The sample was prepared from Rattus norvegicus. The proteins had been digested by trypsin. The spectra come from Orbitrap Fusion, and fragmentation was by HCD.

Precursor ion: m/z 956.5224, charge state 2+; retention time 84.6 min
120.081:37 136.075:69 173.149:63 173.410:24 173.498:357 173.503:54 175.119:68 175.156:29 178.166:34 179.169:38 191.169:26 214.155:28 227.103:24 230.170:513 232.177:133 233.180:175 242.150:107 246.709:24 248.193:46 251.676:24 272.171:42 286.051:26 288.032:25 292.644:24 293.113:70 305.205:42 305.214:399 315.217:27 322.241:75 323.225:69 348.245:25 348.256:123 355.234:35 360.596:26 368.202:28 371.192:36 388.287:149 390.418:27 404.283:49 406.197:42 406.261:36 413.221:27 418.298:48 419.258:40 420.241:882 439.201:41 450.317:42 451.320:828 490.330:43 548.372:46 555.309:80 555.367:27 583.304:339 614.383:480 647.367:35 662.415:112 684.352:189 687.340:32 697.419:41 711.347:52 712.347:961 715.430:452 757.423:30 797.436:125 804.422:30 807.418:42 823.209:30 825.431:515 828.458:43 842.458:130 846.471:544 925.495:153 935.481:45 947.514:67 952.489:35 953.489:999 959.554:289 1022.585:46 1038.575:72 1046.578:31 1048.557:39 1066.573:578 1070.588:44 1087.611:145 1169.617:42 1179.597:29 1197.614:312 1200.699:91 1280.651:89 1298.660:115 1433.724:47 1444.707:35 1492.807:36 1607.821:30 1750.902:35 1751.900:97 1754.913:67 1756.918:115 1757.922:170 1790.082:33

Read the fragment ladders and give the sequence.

The neutral mass is 1911.030 Da for the 2+ precursor at m/z 956.5224.

y series | from C-terminus | start H2O + H+ (19.018):
y1 451.320: +432.302 = K(+304.21)
y2 614.383: +163.063 = Y
y3 715.430: +101.047 = T
y4 846.471: +131.041 = M
y5 959.554: +113.083 = L/I
y6 1087.611: +128.057 = Q
y7 1200.699: +113.088 = L/I
y9 1492.807: +292.108 = possibly E + Y (order not shown)
From the final y ion to the whole peptide (MH+): 419.23 = D with the terminal +304.21

b ladder, read from the N-terminal end, beginning with a proton (1.007):
b1 420.241: +419.234 = D with the terminal +304.21
b2 583.304: +163.063 = Y
b3 712.347: +129.043 = E
b4 825.431: +113.084 = L/I
b5 953.489: +128.058 = Q
b6 1066.573: +113.084 = L/I
b7 1197.614: +131.041 = M
b8 1298.660: +101.046 = T
Last b ion to whole peptide (MH+, less water): 595.37 = possibly K(+304.21) + Y (order not shown)

Peptide matched to the spectrum: [TMTpro]-DYELQLMTYK[TMTpro], computed mass 1911.031 Da. The steps do not tell L from I, so the letters chosen there are not shown by the ladders.

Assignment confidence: 99%
Peak assignments:
imm(Y) 136.075
internal LQ-CO 214.155
internal LQ 242.150
internal YE 293.113
tag ion 305.214
internal LQL 355.234
internal ELQ 371.192
internal YEL 406.197
b1 420.241
y1 451.320
a2 555.309
b2 583.304
y2 614.383
a3 684.352
y3-H2O 697.419
b3 712.347
y3 715.430
a4 797.436
b4-H2O 807.418
b4 825.431
y4-H2O 828.458
y4 846.471
a5 925.495
b5-H2O 935.481
prec-H2O^2+ 947.514
b5 953.489
y5 959.554
a6 1038.575
b6-H2O 1048.557
b6 1066.573
y6-NH3 1070.588
y6 1087.611
a7 1169.617
b7-H2O 1179.597
b7 1197.614
y7 1200.699
b8-H2O 1280.651
b8 1298.660
b9-NH3 1444.707
y9 1492.807